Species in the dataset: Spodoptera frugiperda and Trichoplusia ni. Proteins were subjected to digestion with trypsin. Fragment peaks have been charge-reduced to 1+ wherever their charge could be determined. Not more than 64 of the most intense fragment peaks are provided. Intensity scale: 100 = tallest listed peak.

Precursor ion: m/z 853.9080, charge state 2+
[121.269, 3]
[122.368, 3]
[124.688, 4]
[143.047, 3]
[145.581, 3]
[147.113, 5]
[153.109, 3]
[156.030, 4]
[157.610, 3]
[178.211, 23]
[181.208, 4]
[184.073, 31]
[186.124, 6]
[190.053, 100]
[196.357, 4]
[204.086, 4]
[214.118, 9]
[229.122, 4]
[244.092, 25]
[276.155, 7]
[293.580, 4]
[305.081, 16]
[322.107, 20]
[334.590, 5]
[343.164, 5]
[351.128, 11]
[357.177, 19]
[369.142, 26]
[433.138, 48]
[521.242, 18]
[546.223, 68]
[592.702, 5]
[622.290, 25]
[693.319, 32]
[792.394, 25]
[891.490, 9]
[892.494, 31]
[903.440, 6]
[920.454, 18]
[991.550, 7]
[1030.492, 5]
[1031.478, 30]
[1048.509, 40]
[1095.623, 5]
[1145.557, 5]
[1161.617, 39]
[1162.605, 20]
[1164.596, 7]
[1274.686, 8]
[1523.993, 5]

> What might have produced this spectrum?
{"[Acetyl]-M[Oxidation]DQLLQQVATNMEK": "almost certain"}

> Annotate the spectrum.
190.053 b1, 546.223 b4, 433.138 b3, 1048.509 y9, 693.319 y6, 1031.478 y9-NH3, 369.142 b3-CH4SO, 244.092 int(DQ), 792.394 y7, 622.290 y5, 357.177 int(DQL), 521.242 y4, 920.454 y8, 305.081 b2, 1274.686 y11, 276.155 y2, 1030.492 y9-H2O, 147.113 y1

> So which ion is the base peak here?
The m/z 190.053 peak is b1, meaning the first residue (M), charge 1+.